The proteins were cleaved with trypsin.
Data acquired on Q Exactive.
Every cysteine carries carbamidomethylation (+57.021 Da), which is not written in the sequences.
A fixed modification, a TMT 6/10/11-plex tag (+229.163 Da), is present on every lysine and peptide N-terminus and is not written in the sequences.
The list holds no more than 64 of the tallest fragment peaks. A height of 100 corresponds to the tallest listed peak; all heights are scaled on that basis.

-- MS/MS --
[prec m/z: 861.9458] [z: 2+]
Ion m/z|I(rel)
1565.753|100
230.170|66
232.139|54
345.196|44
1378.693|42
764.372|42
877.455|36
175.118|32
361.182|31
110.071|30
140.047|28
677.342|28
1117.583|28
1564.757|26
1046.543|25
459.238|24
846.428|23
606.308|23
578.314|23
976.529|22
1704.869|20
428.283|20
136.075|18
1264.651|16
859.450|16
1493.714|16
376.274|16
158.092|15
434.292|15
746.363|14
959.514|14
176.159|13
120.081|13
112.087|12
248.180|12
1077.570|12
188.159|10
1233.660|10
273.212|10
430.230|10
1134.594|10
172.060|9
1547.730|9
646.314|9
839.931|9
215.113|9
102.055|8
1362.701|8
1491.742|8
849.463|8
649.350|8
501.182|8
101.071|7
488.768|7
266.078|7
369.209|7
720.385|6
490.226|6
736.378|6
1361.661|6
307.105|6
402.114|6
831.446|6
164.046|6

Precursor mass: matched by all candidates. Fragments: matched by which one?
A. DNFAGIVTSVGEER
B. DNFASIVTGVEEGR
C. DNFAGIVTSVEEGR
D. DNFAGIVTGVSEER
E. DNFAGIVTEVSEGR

The answer is B, DNFASIVTGVEEGR.

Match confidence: 99%
Fragment matches: 102.055 [immonium E], 112.087 [immonium R-NH3], 120.081 [immonium F], 158.092 [y1-NH3], 175.118 [y1], 215.113 [y2-NH3], 230.170 [cleaved tag], 232.139 [y2], 345.196 [b1], 361.182 [y3], 459.238 [b2], 490.226 [y4], 578.314 [a3], 606.308 [b3], 646.314 [y6], 649.350 [a4], 677.342 [b4], 736.378 [a5], 746.363 [b5-H2O], 764.372 [b5], 846.428 [y8], 849.463 [a6], 859.450 [b6-H2O], 877.455 [b6], 959.514 [y9], 976.529 [b7], 1046.543 [y10], 1077.570 [b8], 1117.583 [y11], 1134.594 [b9], 1233.660 [b10], 1264.651 [y12], 1361.661 [y13-NH3], 1362.701 [b11], 1378.693 [y13], 1491.742 [b12]